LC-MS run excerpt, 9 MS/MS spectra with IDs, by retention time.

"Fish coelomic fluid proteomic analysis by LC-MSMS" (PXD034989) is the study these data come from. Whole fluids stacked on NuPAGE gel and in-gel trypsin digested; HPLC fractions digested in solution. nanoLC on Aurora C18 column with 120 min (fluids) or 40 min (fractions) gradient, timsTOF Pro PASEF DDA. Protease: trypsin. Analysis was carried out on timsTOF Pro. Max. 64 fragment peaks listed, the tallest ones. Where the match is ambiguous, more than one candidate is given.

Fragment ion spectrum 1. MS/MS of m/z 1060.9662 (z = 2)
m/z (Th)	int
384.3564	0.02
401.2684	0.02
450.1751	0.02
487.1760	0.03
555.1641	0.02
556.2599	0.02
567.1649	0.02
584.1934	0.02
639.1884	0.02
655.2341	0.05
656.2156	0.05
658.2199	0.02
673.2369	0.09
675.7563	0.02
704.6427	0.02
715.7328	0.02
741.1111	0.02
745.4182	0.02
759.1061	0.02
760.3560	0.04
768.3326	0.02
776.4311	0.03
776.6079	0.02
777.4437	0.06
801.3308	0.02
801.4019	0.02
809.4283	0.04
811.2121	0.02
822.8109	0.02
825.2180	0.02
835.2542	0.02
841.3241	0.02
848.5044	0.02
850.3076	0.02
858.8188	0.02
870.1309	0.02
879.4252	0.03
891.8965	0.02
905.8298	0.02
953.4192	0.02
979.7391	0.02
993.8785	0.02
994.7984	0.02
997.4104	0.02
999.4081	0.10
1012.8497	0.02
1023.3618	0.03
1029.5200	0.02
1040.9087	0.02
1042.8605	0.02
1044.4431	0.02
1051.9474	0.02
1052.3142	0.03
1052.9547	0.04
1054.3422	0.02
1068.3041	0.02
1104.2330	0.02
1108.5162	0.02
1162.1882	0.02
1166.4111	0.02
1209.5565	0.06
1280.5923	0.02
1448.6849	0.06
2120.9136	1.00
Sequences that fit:
- ENNEDAPAATETTNDTSAAAK, probability 0.90
Cleavages seen: 6 of 20; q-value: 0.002
Assignments:
- 487.1760: b4
- 584.1934: b5-H2O
- 655.2341: b6-H2O
- 656.2156: b6-NH3
- 673.2369: b6
- 760.3560: y16(2+)
- 841.3241: b8
- 1051.9474: precursor-H2O(2+)
- 1108.5162: y11
- 1209.5565: y12
- 1280.5923: y13
- 1448.6849: y15
- 2120.9136: precursor

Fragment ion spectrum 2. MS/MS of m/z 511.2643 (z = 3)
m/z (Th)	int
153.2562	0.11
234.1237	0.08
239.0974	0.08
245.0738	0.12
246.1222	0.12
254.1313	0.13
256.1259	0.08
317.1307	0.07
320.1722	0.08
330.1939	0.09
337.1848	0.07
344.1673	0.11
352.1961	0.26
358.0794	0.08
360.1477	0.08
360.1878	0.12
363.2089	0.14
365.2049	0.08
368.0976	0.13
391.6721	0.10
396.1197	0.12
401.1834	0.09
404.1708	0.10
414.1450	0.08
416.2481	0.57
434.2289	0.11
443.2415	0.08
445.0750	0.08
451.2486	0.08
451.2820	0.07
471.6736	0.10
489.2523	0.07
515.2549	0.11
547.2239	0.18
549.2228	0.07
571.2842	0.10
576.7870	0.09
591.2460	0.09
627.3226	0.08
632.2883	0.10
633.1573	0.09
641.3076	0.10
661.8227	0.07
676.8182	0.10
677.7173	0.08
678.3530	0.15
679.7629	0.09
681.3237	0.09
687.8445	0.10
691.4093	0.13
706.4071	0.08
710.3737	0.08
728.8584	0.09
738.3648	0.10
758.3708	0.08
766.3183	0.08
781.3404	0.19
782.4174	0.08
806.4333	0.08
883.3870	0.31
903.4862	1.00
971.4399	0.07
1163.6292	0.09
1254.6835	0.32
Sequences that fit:
- NYTIHPDFKPTAK, probability 0.90
Cleavages seen: 5 of 12; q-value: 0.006; Protein: Complement factor B-like (LOC113093305, A0A6P6P258)
Assignments:
- 352.1961: int. TIH
- 416.2481: y4
- 443.2415: y8-H2O(2+)
- 515.2549: int. YTIH
- 691.4093: y6
- 806.4333: y7
- 903.4862: y8
- 1254.6835: y11

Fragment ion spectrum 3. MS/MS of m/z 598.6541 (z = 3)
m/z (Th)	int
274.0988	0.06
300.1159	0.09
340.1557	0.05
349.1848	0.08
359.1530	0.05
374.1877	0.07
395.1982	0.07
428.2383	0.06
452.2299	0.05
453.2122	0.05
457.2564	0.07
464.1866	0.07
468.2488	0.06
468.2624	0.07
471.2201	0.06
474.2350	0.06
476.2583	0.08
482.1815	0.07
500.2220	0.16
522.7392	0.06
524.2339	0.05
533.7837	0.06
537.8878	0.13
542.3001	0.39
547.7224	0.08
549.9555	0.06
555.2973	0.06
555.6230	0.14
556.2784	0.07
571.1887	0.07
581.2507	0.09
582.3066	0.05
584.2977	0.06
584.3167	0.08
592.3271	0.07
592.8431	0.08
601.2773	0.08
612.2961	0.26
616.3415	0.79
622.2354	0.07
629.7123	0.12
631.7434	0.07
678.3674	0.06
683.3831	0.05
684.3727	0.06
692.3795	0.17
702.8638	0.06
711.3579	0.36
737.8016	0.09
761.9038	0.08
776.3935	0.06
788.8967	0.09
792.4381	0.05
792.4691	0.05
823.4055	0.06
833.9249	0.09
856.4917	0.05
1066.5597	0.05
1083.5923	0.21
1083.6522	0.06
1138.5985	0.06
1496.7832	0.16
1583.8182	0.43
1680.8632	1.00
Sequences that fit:
- LPSDAQVPNQKPQFPK, probability 0.90
Cleavages seen: 6 of 15; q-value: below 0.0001; Protein: Titin-like isoform X1 (LOC113114497, A0A6P6QUP5)
Assignments:
- 300.1159: int. PSD
- 428.2383: y7-NH3(2+)
- 533.7837: y9-NH3(2+)
- 542.3001: y9(2+)
- 584.2977: a6
- 612.2961: b6
- 616.3415: y5
- 711.3579: b7
- 1066.5597: y9-NH3
- 1083.5923: y9
- 1496.7832: y13
- 1583.8182: y14
- 1680.8632: y15

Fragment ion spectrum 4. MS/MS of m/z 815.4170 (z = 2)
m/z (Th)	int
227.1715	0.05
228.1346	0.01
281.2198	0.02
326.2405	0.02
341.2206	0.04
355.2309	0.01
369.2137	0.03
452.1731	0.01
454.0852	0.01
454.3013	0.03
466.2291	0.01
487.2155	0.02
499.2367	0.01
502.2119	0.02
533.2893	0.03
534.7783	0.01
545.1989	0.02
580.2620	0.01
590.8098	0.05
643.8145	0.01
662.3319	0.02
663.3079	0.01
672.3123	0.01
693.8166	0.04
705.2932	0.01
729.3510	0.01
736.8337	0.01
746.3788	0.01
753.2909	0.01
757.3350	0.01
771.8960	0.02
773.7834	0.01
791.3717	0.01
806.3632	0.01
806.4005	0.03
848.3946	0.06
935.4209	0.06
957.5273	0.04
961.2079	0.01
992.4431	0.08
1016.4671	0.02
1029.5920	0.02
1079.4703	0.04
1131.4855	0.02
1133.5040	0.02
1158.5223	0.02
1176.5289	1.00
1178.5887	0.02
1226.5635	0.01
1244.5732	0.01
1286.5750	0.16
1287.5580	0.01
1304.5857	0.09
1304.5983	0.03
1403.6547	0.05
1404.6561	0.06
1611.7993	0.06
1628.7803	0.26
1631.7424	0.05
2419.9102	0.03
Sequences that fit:
- LIVQPSGSGEENMIR, probability 0.99
Cleavages seen: 10 of 14; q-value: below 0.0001; Protein: Complement C3-like (LOC113049880, A0A6P6K922)
Assignments:
- 227.1715: b2
- 228.1346: int. VQ
- 326.2405: b3
- 454.3013: b4
- 533.2893: y4
- 580.2620: y11-NH3(2+)
- 662.3319: y5
- 693.8166: y13-NH3(2+)
- 791.3717: y6
- 806.4005: precursor-H2O(2+)
- 848.3946: y7
- 935.4209: y8
- 992.4431: y9
- 1079.4703: y10
- 1158.5223: y11-H2O
- 1176.5289: y11
- 1286.5750: y12-H2O
- 1287.5580: y12-NH3
- 1304.5857: y12
- 1403.6547: y13
- 1404.6561: y13+i
Probably co-isolated: ALDSLDGTEYQQYK (2+), giving y5 729.3510, y8 1016.4671, y9 1131.4855, y10 1244.5732

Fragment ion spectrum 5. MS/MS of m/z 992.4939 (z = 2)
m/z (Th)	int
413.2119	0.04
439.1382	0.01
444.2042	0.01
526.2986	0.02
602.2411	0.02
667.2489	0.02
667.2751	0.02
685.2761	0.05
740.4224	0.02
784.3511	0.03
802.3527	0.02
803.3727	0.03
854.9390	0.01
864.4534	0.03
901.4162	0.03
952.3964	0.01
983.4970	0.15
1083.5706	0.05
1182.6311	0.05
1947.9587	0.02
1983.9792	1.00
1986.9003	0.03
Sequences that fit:
- EQTDQTVVVEDTIIHEK, probability 0.90
Cleavages seen: 7 of 16; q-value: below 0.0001; Protein: trypsin (LOC113057136, A0A6P6L670)
Assignments:
- 413.2119: y3
- 444.2042: int. DQTV
- 526.2986: y4
- 602.2411: b5
- 685.2761: b6-H2O
- 740.4224: y6
- 784.3511: b7-H2O
- 802.3527: b7
- 854.9390: b15(2+)
- 901.4162: b8
- 983.4970: precursor-H2O(2+)
- 1083.5706: y9
- 1182.6311: y10
- 1983.9792: precursor

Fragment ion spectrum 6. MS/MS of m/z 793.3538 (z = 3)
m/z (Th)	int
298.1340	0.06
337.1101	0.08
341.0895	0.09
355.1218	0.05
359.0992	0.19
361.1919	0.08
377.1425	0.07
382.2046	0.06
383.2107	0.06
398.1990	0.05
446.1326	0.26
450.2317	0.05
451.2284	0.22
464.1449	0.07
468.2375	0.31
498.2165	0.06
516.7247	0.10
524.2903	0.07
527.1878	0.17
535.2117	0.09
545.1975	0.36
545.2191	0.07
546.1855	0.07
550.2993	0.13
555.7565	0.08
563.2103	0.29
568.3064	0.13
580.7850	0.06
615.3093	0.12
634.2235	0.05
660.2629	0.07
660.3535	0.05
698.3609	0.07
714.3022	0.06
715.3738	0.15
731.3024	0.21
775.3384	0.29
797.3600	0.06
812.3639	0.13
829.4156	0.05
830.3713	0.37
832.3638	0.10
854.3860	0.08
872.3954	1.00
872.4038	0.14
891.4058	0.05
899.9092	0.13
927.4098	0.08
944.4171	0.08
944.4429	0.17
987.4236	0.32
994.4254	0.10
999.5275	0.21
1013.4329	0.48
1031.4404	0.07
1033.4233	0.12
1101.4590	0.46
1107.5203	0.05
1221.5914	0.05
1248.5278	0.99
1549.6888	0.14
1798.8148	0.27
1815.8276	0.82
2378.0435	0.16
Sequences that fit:
- ESC(+57.02)SVPAVNSVFNDPC(+57.02)FGTYK, probability 0.99
Cleavages seen: 14 of 20; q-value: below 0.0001
Assignments:
- 359.0992: b3-H2O
- 377.1425: int. FND
- 382.2046: int. PAVN
- 446.1326: b4-H2O
- 450.2317: y4-H2O
- 464.1449: b4
- 468.2375: y4
- 535.2117: a5
- 545.1975: b5-H2O
- 563.2103: b5
- 568.3064: int. PAVNSV
- 615.3093: y5
- 660.2629: b6
- 731.3024: b7
- 775.3384: y6
- 812.3639: b8-H2O
- 830.3713: b8
- 854.3860: y7-H2O
- 872.3954: y7
- 899.9092: y16-NH3(2+)
- 944.4171: b9
- 987.4236: y8
- 1013.4329: b10-H2O
- 1031.4404: b10
- 1101.4590: y9
- 1248.5278: y10
- 1798.8148: y16-NH3
- 1815.8276: y16
- 2378.0435: precursor

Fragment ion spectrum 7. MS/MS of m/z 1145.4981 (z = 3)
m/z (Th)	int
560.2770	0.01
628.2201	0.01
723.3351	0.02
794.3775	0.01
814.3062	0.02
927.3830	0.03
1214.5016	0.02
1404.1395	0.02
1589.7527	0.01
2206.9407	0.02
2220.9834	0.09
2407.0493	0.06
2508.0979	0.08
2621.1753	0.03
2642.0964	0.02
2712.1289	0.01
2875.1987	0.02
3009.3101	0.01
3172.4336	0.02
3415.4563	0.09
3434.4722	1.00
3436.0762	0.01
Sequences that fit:
- FDYSDWLTGEPNDNGGKENC(+57.02)VELAYGAEQR, probability 0.90
Cleavages seen: 9 of 29; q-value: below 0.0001
Assignments:
- 560.2770: y5
- 628.2201: b5
- 723.3351: y6
- 794.3775: y7
- 814.3062: b6
- 927.3830: b7
- 1214.5016: b10
- 1404.1395: y25(2+)
- 2220.9834: y20
- 2407.0493: y22
- 2508.0979: y23
- 2621.1753: y24
- 2712.1289: b24
- 2875.1987: b25
- 3009.3101: y27
- 3434.4722: precursor

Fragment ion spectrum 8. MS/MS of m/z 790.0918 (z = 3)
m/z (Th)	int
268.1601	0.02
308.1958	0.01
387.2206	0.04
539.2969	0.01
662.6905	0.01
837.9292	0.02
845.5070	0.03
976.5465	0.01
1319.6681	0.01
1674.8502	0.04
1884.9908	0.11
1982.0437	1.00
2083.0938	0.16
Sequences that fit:
- ATITPPLPEEIETMTVEQLKK, probability 0.90
Cleavages seen: 7 of 20; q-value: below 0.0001; Protein: Vitellogenin-like (LOC113039913, A0A6P6J7D4)
Assignments:
- 308.1958: int. PPL
- 387.2206: b4
- 539.2969: y9(2+)
- 837.9292: y14(2+)
- 845.5070: y7
- 976.5465: y8
- 1674.8502: y14
- 1884.9908: y16
- 1982.0437: y17
- 2083.0938: y18

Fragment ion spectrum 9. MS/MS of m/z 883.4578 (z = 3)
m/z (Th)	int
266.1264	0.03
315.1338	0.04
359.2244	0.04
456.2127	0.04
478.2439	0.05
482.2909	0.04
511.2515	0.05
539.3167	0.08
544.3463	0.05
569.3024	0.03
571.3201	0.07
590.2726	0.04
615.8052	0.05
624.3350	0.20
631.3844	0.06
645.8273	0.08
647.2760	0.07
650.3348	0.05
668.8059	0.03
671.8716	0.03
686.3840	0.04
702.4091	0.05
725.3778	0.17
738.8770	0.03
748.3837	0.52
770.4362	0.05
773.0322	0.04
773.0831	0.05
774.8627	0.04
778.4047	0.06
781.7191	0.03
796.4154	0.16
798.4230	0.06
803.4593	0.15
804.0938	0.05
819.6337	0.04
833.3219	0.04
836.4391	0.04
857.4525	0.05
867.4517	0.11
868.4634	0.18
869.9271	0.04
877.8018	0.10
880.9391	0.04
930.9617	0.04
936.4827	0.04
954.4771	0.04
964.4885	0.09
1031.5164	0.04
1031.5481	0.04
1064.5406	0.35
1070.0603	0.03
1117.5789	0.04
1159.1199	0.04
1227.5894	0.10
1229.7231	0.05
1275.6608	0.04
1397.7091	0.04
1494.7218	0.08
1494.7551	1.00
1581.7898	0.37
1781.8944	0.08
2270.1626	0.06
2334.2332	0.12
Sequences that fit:
- ADQPVLTAASLSPGLYTC(+57.02)TASNILGK, probability 0.99
Cleavages seen: 16 of 25; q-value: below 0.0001; Protein: Sialic acid-binding Ig-like lectin 13 (LOC113083061, A0A6P6NMM3)
Assignments:
- 315.1338: b3
- 511.2515: b5
- 544.3463: y5
- 624.3350: b6
- 631.3844: y6
- 702.4091: y7
- 725.3778: b7
- 738.8770: y14-H2O(2+)
- 778.4047: b8-H2O
- 796.4154: b8
- 803.4593: y8
- 867.4517: b9
- 936.4827: b10-H2O
- 954.4771: b10
- 1064.5406: y10
- 1159.1199: y23-NH3(2+)
- 1227.5894: y11
- 1397.7091: y13
- 1494.7551: y14
- 1581.7898: y15
- 1781.8944: y17
- 2334.2332: y23